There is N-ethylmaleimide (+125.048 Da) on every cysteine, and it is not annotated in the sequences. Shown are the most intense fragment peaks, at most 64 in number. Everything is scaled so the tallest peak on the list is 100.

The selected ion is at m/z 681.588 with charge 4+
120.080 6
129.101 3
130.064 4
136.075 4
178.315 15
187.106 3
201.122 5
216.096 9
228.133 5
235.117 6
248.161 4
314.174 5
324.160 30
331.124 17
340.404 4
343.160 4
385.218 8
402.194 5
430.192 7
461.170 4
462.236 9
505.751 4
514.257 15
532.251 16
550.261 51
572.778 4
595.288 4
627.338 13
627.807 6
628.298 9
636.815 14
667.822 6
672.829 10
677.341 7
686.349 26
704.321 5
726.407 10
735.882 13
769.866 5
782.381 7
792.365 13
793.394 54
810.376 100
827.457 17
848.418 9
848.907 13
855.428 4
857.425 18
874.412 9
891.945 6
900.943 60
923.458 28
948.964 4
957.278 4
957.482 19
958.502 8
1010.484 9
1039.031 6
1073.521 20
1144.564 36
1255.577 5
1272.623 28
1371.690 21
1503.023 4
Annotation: y2 = 248.161 | y3 = 385.218 | y4 = 514.257 | y5 = 627.338 | y5^2+ = 314.174 | y6 = 726.407 | y7 = 827.457 | y8 = 958.502 | y9 = 1073.521 | y10 = 1144.564 | y10^2+ = 572.778 | y11 = 1272.623 | y11^2+ = 636.815 | y12 = 1371.690 | y12^2+ = 686.349 | y13^2+ = 735.882 | y14^2+ = 793.394 | y15^2+ = 857.425 | y16^2+ = 900.943 | y17^2+ = 957.482 | y18^2+ = 1039.031 | b2 = 235.117 | b5 = 550.261 | b6^2+ = 324.160 | b7 = 810.376 | b8 = 923.458 | b8^2+ = 462.236 | b9 = 1010.484 | b9^2+ = 505.751 | y1-H2O = 129.101 | y11-NH3 = 1255.577 | y11-H2O^2+ = 627.807 | y11-NH3^2+ = 628.298 | y15-H2O^2+ = 848.418 | y15-NH3^2+ = 848.907 | y16-H2O^2+ = 891.945 | y17-NH3^2+ = 948.964 | b5-H2O = 532.251 | b7-H2O = 792.365 | b12-H2O^2+ = 667.822 | b16-H2O^2+ = 874.412 | a7 = 782.381 | parent-NH3^4+ = 677.341 | int SL = 201.122 | int SQ = 216.096 | int VQ = 228.133 | int SQD = 331.124 | int QDV = 343.160 | int SQDV = 430.192 | int PYLSQD = 704.321 | Y immonium = 136.075
Suggested sequence: HPDSLPYLSQDVVQADMTVIEHTK
Certainty: 65%
Alternatives: HPDSLPYLSQDVVQADMTVLEHTK, probability 35%
These differ only by I and L, which have the same mass.

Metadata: Species listed for the study: Yarrowia lipolytica and Rhodotorula toruloides. Cleaved with trypsin. Fragmentation technique: HCD.